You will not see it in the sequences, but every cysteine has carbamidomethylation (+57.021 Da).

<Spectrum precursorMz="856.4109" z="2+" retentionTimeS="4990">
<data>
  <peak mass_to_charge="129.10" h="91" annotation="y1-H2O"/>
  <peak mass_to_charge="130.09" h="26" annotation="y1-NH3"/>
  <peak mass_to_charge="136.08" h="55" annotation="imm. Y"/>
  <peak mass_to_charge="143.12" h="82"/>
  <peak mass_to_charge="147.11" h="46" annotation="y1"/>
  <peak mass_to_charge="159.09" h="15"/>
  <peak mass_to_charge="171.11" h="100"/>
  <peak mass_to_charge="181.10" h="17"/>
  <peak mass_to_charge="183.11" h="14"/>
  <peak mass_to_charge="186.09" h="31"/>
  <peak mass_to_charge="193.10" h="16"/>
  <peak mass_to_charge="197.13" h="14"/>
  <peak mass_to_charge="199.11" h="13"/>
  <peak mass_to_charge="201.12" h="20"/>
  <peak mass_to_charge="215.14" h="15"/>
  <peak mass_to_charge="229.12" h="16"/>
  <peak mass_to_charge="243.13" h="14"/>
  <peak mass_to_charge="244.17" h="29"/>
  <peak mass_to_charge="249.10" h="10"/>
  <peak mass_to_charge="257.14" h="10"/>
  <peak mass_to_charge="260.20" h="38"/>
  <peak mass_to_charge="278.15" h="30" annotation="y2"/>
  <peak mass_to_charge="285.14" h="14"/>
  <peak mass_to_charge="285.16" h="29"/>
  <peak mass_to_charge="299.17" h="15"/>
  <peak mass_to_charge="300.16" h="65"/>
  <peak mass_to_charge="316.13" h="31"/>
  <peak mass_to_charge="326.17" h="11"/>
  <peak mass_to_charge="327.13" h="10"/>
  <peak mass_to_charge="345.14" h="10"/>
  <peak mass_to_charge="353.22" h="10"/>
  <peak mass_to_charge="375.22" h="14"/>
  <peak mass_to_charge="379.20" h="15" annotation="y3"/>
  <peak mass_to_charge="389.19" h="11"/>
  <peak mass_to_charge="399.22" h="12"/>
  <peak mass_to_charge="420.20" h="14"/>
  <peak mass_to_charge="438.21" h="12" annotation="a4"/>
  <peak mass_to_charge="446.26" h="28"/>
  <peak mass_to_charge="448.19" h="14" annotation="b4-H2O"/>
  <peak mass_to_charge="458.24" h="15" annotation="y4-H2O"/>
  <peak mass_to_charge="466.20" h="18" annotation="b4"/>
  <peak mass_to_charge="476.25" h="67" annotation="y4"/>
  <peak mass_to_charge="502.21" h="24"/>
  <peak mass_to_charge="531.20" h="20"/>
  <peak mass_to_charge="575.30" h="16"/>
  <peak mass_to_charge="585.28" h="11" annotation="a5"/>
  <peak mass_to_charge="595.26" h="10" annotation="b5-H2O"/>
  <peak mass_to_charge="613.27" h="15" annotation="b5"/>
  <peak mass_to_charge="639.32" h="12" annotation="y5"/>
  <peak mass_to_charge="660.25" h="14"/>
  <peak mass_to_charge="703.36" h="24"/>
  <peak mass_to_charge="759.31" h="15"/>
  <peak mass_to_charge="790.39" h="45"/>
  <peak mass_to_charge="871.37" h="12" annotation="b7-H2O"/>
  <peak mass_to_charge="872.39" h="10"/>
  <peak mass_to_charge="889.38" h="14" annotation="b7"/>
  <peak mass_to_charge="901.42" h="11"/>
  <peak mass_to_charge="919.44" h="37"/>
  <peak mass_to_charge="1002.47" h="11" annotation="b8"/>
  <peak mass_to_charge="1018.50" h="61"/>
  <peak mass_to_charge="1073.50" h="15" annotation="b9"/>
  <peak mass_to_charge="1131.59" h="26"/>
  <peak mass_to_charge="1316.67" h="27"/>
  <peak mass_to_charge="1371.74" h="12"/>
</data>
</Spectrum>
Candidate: EAQHFFELAYPTMK [near certain, 99%]
Elemental formula: C80H114N18O22S
Calculated mass: 1710.8076 Da
Mass error: -0.2 ppm
Bonds covered: 9 of 13
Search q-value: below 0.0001

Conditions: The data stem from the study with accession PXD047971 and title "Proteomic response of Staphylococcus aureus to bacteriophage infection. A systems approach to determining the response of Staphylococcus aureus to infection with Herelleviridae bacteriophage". Sample origin: Staphylococcus aureus. Sample details: strain: SA191REV (sequence type 239); material: cells; medium: LB. The protease here was trypsin. Which instrument? Q Exactive HF.